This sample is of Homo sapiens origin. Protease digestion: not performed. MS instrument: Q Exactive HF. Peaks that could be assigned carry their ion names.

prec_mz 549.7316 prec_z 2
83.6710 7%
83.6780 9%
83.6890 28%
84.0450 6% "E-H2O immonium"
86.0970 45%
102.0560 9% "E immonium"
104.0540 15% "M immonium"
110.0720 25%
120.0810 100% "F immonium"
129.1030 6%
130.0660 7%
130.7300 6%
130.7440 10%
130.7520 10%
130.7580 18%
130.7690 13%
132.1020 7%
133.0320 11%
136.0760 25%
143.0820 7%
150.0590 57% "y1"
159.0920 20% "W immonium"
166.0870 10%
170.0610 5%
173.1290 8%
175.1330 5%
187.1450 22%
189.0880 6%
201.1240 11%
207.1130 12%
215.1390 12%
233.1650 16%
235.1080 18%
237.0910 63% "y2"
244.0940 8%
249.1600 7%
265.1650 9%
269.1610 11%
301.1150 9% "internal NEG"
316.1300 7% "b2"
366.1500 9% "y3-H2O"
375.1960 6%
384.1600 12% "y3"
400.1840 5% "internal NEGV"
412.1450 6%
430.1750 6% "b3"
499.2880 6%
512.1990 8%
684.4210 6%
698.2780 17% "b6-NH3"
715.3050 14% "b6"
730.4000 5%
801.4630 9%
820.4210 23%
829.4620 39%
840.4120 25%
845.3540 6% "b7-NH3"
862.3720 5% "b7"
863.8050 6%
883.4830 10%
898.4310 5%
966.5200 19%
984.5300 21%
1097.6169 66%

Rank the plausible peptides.
WENEGVFSM
Confidence: almost certain
Other contenders: -